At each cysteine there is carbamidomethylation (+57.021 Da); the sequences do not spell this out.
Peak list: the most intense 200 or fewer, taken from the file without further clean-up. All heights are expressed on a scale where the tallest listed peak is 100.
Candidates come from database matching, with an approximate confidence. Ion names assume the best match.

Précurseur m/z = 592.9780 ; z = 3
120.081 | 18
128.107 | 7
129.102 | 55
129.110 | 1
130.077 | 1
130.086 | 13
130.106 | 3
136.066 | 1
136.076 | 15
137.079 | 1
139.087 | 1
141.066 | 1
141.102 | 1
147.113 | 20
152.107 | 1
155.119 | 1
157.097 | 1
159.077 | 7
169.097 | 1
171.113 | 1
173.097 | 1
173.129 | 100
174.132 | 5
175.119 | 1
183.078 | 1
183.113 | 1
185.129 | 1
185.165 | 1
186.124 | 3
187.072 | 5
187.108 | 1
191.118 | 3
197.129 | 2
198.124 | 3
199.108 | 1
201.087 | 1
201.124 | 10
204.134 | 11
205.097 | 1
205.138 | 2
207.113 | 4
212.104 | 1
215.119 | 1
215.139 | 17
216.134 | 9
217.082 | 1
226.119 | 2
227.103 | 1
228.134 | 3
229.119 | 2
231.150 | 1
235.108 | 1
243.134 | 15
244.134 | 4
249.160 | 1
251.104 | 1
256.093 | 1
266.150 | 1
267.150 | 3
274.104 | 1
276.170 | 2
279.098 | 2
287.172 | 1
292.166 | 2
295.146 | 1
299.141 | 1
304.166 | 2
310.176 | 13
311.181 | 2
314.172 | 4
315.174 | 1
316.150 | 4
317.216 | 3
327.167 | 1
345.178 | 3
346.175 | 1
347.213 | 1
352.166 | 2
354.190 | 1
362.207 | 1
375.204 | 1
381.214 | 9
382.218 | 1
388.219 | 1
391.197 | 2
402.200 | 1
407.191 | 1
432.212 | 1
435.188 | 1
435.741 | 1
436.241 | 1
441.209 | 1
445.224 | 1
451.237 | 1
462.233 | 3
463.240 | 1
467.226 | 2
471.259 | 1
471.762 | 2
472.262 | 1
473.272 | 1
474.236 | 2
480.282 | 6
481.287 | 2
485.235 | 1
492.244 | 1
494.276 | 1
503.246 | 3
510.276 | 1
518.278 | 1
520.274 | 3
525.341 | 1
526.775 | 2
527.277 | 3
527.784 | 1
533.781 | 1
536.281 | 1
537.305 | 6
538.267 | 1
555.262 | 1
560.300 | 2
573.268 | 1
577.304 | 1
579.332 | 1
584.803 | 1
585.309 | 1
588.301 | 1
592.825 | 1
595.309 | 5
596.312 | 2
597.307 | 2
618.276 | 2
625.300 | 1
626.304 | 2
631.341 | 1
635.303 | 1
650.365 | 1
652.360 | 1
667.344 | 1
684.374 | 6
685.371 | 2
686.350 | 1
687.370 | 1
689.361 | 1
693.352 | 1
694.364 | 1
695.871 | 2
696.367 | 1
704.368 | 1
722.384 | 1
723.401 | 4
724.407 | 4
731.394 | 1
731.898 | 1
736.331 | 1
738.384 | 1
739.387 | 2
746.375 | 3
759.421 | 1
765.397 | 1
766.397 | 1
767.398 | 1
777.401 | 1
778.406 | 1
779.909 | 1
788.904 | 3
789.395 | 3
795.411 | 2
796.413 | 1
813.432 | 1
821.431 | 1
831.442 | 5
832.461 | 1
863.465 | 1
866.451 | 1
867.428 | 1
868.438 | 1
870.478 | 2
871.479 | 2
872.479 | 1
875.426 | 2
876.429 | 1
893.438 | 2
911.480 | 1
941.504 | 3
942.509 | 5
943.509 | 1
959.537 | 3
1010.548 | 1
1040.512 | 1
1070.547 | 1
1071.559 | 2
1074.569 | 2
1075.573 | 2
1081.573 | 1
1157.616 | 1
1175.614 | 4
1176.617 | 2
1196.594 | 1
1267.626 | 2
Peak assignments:
- y1 +K, 147.113
- y2 +Y, 310.176
- y3 +A, 381.214
- y4 +V, 480.282
- y5 +G, 537.305
- y6 +F, 684.374
- y7 +F, 831.442
- y8 +K, 959.537
- y9 +D, 1074.569
- y10 +T, 1175.614
- y11++ +K, 652.360
- y12++ +S, 695.871
- y13++ +A, 731.394
- y14++ +D, 788.904
- b2 +SI, 201.124
- b3 +D, 316.150
- y1-H2O, 129.102
- y1-NH3, 130.086
- y2-H2O, 292.166
- y5-NH3, 520.274
- y6-NH3, 667.344
- y8-NH3, 942.509
- y8-NH3++, 471.762
- y13-H2O++, 722.384
- b2-H2O, 183.113
- a2, 173.129
- internal AS-H2O, 141.066
- internal GV, 157.097
- internal AS, 159.077
- internal VA, 171.113
- internal DA, 187.072
- internal SK-H2O, 198.124
- internal FG, 205.097
- internal AY-CO, 207.113
- internal SK, 216.134
- internal TD, 217.082
- internal GVA, 228.134
- internal ID, 229.119
- internal AY, 235.108
- internal DAS-H2O, 256.093
- internal FF-CO, 267.150
- internal DAS, 274.104
- internal KF, 276.170
- internal ASK, 287.172
- internal FF, 295.146
- internal FGV, 304.166
- internal KTD-H2O, 327.167
- internal KTD, 345.178
- internal FFG, 352.166
- internal FGVA, 375.204
- internal ASKT, 388.219
- internal DKF, 391.197
- internal DASK, 402.200
- internal SKTD, 432.212
- internal FFGV, 451.237
- internal KTDK, 473.272
- internal TDKF, 492.244
- internal DKFF, 538.267
- imm F, 120.081
- imm Y, 136.076
- imm Y 13C, 137.079
- a2 13C, 174.132
- y2 13C, 311.181
- y3 13C, 382.218
- y8-NH3++ 13C, 472.262
- y4 13C, 481.287
- y12++ 13C, 696.367
- y13++ 13C, 731.898
- y8-NH3 13C, 943.509
- y9 13C, 1075.573
- y10 13C, 1176.617
Plausible peptides:
1. SIDASKTDKFFGVAYK (0.99)
Modified residues: none
Elemental formula: C82H125N19O25
Error: +1.6 ppm
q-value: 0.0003
Species: Treponema denticola
Probably co-isolated: LEAFKDYLGK (2+, m/z 592.32): y2 204.134, b2 243.134, b3 314.172, y3 317.216, y5 595.309, y6 723.401, b7 867.428, y7 870.478, y8 941.504, y9 1070.547

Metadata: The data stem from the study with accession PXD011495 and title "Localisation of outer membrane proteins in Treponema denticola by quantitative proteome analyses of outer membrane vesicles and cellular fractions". Material from Treponema denticola ATCC 35405 was analysed. The sample: strain: ATCC 35405. Cleaved with trypsin. How were the spectra acquired? On Q Exactive, using HCD.